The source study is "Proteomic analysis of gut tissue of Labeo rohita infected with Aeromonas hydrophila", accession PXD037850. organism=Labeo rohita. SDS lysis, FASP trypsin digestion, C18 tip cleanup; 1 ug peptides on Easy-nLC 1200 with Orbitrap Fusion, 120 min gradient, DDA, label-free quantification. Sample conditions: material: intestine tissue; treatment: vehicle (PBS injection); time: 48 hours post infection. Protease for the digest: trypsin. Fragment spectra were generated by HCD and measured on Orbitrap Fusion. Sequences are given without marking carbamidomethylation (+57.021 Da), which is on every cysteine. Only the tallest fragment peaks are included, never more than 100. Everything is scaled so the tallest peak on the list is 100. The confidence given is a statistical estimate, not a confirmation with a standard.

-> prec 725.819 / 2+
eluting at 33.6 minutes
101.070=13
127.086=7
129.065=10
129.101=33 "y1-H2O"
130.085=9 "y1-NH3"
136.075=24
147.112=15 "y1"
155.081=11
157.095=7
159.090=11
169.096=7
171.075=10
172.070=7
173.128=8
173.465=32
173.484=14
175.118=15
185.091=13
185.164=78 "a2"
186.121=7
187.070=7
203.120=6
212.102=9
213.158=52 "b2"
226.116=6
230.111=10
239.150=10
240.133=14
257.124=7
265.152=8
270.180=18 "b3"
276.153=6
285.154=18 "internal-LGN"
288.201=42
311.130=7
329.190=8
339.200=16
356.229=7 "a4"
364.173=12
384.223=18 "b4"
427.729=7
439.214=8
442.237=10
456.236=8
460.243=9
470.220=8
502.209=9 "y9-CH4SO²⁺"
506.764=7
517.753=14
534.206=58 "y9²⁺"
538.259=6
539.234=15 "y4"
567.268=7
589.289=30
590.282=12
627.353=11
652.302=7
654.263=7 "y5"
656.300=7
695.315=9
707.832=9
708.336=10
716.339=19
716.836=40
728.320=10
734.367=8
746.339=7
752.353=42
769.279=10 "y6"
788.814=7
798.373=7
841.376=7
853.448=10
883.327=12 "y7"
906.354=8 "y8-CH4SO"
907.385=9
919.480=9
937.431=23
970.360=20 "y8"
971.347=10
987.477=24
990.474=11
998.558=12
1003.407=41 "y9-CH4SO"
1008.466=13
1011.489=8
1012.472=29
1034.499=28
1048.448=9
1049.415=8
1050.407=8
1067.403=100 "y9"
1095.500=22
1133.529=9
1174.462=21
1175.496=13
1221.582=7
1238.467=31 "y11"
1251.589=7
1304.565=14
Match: VLGNPSNDDMNM(ox)K
Confidence: 50%
Other candidates: VLGNPSNDDM(ox)NMK (45%)
The site of the modification is ambiguous.
Protein: Myosin light polypeptide 6-like isoform X2 (ROHU_011726, A0A498LIL1) | Protein positions: 45-57 | Taxon: Labeo rohita